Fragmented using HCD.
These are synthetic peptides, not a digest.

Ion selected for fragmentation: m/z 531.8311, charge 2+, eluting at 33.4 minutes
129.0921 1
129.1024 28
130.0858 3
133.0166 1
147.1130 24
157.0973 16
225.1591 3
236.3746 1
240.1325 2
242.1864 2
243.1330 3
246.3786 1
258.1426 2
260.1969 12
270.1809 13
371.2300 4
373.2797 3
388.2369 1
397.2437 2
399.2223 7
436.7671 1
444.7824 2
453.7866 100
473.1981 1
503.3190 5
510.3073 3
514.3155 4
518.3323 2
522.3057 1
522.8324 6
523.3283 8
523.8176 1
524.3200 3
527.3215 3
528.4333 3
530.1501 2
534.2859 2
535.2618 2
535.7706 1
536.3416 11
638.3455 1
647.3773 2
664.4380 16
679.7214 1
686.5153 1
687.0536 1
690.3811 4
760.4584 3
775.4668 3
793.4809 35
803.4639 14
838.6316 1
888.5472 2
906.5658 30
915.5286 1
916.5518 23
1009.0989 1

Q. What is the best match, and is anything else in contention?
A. GVIEKYILK
ID confidence: 99%
Lower-ranked matches: none close

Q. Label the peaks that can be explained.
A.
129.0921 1 ?
129.1024 28 a2
130.0858 3 y1-NH3
133.0166 1 ?
147.1130 24 y1
157.0973 16 b2
225.1591 3 ?
236.3746 1 ?
240.1325 2 internal EK-H2O
242.1864 2 a3
243.1330 3 internal IE
246.3786 1 ?
258.1426 2 internal EK
260.1969 12 y2
270.1809 13 b3
371.2300 4 a4
373.2797 3 y3
388.2369 1 y6-H2O²⁺
397.2437 2 y6²⁺
399.2223 7 b4
436.7671 1 ?
444.7824 2 y7-H2O²⁺
453.7866 100 y7²⁺
473.1981 1 ?
503.3190 5 y8²⁺
510.3073 3 ?
514.3155 4 ?
518.3323 2 y4-H2O
522.3057 1 ?
522.8324 6 ?
523.3283 8 ?
523.8176 1 ?
524.3200 3 ?
527.3215 3 b5
528.4333 3 ?
530.1501 2 ?
534.2859 2 ?
535.2618 2 ?
535.7706 1 ?
536.3416 11 y4
638.3455 1 ?
647.3773 2 ?
664.4380 16 y5
679.7214 1 ?
686.5153 1 ?
687.0536 1 ?
690.3811 4 b6
760.4584 3 ?
775.4668 3 y6-H2O
793.4809 35 y6
803.4639 14 b7
838.6316 1 ?
888.5472 2 y7-H2O
906.5658 30 y7
915.5286 1 ?
916.5518 23 b8
1009.0989 1 ?

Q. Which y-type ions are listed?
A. y1, y2, y3, y4, y5, y6, y7 and y8.

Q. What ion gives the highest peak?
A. Peak m/z 453.7866 -> y7²⁺: the last 7 residues (IEKYILK), charge 2+.

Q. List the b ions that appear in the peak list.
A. b2, b3, b4, b5, b6, b7 and b8.